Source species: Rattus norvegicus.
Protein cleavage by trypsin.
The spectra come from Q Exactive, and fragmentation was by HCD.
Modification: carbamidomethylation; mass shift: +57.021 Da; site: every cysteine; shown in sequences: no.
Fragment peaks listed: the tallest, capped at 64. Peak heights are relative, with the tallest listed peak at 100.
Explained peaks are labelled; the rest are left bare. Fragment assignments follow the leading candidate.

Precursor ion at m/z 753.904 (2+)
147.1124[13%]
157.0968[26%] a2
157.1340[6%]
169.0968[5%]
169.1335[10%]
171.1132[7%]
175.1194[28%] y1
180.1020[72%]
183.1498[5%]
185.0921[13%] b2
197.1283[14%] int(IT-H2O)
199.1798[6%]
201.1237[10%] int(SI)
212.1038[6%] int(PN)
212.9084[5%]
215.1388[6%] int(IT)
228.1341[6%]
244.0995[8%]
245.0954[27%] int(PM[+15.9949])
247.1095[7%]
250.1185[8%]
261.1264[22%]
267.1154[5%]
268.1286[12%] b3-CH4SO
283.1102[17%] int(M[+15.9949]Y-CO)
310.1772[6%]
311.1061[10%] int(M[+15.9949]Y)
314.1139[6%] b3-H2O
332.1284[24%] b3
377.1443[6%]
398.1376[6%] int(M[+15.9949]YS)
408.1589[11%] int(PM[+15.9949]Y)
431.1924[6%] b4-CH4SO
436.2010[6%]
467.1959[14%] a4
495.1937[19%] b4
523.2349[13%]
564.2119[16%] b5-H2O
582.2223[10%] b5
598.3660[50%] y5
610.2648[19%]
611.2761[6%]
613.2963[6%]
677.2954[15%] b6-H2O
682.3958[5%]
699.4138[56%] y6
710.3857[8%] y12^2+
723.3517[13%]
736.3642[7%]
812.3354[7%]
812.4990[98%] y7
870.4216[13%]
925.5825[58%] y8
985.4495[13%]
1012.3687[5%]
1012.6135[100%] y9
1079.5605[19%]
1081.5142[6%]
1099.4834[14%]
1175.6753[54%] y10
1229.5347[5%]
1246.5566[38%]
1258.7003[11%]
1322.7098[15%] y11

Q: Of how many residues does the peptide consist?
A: 13 amino acid residues.

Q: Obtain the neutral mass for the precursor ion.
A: 1505.793 Da, from (m/z − 1.00728) × 2.

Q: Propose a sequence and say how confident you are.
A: SPM[+15.9949]YSIITPNVLR, 99%

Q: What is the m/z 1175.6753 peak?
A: Ion y10 is the peak at m/z 1175.6753: the last 10 residues (YSIITPNVLR), charge 1+.